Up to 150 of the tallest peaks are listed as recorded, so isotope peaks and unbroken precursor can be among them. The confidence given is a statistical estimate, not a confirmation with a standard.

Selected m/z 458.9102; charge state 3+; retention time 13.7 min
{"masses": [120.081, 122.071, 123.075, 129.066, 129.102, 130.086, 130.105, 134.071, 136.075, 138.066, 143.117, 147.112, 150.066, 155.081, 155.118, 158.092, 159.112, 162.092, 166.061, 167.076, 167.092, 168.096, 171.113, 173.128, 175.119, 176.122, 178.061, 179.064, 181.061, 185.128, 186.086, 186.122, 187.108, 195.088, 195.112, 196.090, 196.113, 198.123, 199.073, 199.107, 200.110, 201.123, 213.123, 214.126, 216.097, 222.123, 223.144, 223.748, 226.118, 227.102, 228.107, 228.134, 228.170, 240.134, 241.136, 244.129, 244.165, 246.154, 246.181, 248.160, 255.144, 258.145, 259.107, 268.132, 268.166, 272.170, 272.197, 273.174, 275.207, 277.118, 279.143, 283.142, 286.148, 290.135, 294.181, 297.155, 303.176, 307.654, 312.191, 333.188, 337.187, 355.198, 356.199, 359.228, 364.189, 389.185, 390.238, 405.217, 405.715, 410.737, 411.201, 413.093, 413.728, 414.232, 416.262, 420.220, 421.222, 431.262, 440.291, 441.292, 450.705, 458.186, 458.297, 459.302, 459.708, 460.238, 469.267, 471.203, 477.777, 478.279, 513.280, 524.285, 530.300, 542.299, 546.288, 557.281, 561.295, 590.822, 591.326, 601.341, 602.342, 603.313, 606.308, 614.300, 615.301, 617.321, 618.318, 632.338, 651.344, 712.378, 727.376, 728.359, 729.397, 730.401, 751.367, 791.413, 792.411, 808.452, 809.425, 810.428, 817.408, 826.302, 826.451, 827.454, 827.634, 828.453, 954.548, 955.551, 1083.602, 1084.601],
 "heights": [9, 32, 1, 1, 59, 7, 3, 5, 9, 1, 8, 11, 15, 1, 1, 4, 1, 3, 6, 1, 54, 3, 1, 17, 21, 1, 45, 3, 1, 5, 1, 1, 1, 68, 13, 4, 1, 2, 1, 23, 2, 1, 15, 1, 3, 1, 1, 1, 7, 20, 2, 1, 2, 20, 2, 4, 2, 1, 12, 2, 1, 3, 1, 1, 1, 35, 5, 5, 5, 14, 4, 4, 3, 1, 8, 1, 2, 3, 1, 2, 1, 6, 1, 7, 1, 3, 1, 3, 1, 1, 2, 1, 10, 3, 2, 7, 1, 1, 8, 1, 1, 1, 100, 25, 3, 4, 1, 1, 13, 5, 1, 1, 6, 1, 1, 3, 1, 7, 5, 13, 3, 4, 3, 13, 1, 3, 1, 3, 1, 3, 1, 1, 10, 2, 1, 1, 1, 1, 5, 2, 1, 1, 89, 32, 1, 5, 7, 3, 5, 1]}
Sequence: GHPEKPQANLQR [secure, 99%]
Modifications: none; Monoisotopic mass: 1373.7164 Da; Precursor error: -5.5 ppm; Matched intensity: 37%; Species: Mus musculus; Measured neutral mass: 1373.709 Da; Order not fixed by the main ion series: G1-H2
Peak assignments: y1-NH3 at 158.09, a2 at 167.09, a2+i at 168.10, y1 at 175.12, y1+i at 176.12, b2 at 195.09, b2+i at 196.09, y2-NH3 at 286.15, internal-PQA at 297.16, y2 at 303.18, internal-PEK-H2O at 337.19, internal-PEK at 355.20, internal-PEK+i at 356.20, y7-NH3^2 at 405.22, y7-NH3^2+i at 405.72, internal-PQAN at 411.20, y7^2 at 413.73, y7^2+i at 414.23, y3 at 416.26, y8-NH3^2 at 469.27, y8^2 at 477.78, y8^2+i at 478.28, y4-NH3 at 513.28, internal-PQANL at 524.29, y4 at 530.30, y9^2 at 542.30, y10^2 at 590.82, y10^2+i at 591.33, y5 at 601.34, y5+i at 602.34, internal-PEKPQA at 651.34, y6-NH3 at 712.38, y6 at 729.40, y6+i at 730.40, y7-NH3 at 809.43, y7-NH3+i at 810.43, y7 at 826.45, y7+i at 827.45, y7+2i at 828.45, y8 at 954.55, y8+i at 955.55, y9 at 1083.60, y9+i at 1084.60

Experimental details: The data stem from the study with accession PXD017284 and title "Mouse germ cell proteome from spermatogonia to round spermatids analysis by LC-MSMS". Material from Mus musculus was analysed. Recorded for this sample: material: male germ cells; time: round spermatids; fraction: fraction 1. Proteins were cut into peptides with trypsin. Instrument: Q Exactive HF, HCD.